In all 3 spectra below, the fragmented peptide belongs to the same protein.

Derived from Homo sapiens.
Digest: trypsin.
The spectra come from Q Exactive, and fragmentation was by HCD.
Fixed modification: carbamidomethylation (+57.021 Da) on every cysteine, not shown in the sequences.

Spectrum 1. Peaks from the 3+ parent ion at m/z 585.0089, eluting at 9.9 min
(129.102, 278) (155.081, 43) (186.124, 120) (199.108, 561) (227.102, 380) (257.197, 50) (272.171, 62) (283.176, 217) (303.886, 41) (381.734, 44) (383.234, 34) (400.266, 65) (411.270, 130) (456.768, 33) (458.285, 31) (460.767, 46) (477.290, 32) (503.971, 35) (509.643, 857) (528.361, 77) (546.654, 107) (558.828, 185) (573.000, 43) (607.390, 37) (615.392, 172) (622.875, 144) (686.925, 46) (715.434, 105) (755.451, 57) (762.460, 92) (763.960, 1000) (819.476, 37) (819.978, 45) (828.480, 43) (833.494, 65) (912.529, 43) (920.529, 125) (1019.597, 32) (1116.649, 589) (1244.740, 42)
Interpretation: PEPGKKPVSAFSKKPR
Est. probability: 99%
Peak identities: 763.960 (y14++), 509.643 (y14+++), 1116.649 (y10), 199.108 (a2), 227.102 (b2), 283.176 (PGK internal), 558.828 (y10++), 615.392 (y5), 622.875 (y11++), 411.270 (PGKK internal), 186.124 (GK internal), 715.434 (y13++), 762.460 (y6), 528.361 (y4), 833.494 (b8), 400.266 (y3), 272.171 (y2), 755.451 (y14-NH3++), 257.197 (KK internal), 686.925 (y12++), 460.767 (b9++), 819.978 (y15-H2O++ isotope), 381.734 (y6++), 828.480 (y15++), 155.081 (PG internal), 1244.740 (y11), 607.390 (PGKKPV internal), 819.476 (y15-H2O++), 1019.597 (y9), 477.290 (y13+++)

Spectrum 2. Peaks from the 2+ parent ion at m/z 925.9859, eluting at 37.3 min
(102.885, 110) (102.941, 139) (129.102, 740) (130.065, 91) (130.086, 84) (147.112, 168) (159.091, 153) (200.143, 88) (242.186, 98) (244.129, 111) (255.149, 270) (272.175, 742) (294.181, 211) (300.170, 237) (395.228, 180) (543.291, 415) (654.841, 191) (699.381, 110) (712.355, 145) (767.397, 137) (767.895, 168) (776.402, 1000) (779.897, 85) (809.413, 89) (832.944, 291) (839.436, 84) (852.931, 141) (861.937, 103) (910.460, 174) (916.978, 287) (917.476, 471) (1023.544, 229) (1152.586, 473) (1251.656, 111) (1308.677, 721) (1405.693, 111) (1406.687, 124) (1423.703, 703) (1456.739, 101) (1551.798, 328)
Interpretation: WLKDGVELTREETFK
Est. probability: 99%
Peak identities: 776.402 (y13++), 272.175 (a2), 129.102 (y1-H2O), 1308.677 (y11), 1423.703 (y12), 1152.586 (y9), 917.476 (precursor-NH3++), 543.291 (b4), 1551.798 (y13), 832.944 (y14++), 916.978 (precursor-H2O++), 300.170 (b2), 1023.544 (y8), 294.181 (y2), 654.841 (y11++), 395.228 (y3), 910.460 (y7), 767.895 (y13-NH3++), 147.112 (y1), 159.091 (imm(W)), 712.355 (y12++), 852.931 (b14++), 767.397 (y13-H2O++), 1406.687 (y12-NH3), 1405.693 (y12-H2O), 244.129 (KD internal), 1251.656 (y10), 699.381 (b6), 1456.739 (b12), 242.186 (LK internal), 809.413 (y6), 130.086 (y1-NH3)

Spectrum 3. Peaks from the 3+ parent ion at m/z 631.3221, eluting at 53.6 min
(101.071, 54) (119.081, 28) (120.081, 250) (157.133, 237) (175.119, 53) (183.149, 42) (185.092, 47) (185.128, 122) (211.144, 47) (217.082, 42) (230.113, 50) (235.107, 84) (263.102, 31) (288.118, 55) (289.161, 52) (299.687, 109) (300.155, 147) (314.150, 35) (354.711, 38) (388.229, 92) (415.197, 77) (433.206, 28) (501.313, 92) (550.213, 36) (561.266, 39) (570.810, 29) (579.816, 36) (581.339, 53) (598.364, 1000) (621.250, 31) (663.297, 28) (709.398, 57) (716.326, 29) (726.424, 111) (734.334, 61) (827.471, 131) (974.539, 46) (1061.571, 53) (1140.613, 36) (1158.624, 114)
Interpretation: ALDFSEAPSFTQPLVNR
Est. probability: 99%
Peak identities: 598.364 (y5), 120.081 (imm(F)), 157.133 (a2), 300.155 (b3), 827.471 (y7), 185.128 (b2), 1158.624 (y10), 726.424 (y6), 299.687 (y5++), 501.313 (y4), 388.229 (y3), 235.107 (FS internal), 734.334 (b7), 709.398 (y6-NH3), 288.118 (SEA internal), 101.071 (imm(Q)), 1061.571 (y9), 581.339 (y5-NH3), 175.119 (y1), 289.161 (y2), 230.113 (TQ internal), 185.092 (PS internal), 211.144 (PL internal), 974.539 (y8), 183.149 (PL-CO internal), 217.082 (SE internal), 561.266 (PSFTQ internal), 1140.613 (y10-H2O), 579.816 (y10++), 263.102 (DF internal), 716.326 (b7-H2O), 570.810 (y10-H2O++), 663.297 (b6), 433.206 (PSFT internal)

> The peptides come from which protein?
Myosin-binding protein C, cardiac-type (MYBPC3, Q14896).

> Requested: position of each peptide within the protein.
PEPGKKPVSAFSKKPR (2-17), WLKDGVELTREETFK (486-500), ALDFSEAPSFTQPLVNR (1174-1190).

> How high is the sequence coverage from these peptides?
Coverage by residue: 48 of 1274 (4%).